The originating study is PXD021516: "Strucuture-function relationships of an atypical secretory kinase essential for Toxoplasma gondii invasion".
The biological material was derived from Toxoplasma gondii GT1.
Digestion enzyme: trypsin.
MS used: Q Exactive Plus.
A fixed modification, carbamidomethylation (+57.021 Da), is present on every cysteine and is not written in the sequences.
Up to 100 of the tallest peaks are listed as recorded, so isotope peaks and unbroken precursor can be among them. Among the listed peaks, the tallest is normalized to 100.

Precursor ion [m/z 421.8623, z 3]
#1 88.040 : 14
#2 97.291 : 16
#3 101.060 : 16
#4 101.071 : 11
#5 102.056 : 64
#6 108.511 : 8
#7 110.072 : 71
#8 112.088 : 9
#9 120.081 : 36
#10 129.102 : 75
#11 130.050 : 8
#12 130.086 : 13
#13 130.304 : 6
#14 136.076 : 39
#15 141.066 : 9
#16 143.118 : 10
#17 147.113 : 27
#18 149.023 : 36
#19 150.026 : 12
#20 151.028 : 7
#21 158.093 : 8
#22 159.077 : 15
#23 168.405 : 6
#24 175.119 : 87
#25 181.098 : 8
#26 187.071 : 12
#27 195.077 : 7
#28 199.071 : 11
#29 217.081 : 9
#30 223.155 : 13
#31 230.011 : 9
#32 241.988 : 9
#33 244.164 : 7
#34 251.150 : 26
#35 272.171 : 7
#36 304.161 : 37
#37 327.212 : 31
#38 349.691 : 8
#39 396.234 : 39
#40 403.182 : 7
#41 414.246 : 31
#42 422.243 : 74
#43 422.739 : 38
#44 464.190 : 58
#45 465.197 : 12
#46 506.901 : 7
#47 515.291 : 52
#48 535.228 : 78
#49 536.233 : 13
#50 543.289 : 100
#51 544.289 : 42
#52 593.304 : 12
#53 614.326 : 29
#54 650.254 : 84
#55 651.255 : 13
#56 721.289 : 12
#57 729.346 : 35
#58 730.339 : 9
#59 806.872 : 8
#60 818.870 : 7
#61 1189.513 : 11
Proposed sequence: RGLSEADACER
P(correct): 0.99
Not ruled out: none in contention
PTMs: only the fixed ones
Cleavages seen: 8 of 10
Organism: Toxoplasma gondii
Measured neutral mass: 1262.565 Da
Fragment annotation: {"175.119": "y1", "304.161": "y2", "464.190": "y3", "535.228": "y4", "650.254": "y5", "721.289": "y6", "327.212": "b3", "414.246": "b4", "543.289": "b5", "614.326": "b6", "729.346": "b7", "158.093": "y1-NH3", "396.234": "b4-H2O", "515.291": "a5", "159.077": "internal AD-CO", "187.071": "internal AD", "199.071": "internal SE-H2O", "217.081": "internal SE", "88.040": "Imm-D", "102.056": "Imm-E", "112.088": "Imm-R-NH3", "465.197": "y3 isotope", "536.233": "y4 isotope", "544.289": "b5 isotope", "651.255": "y5 isotope"}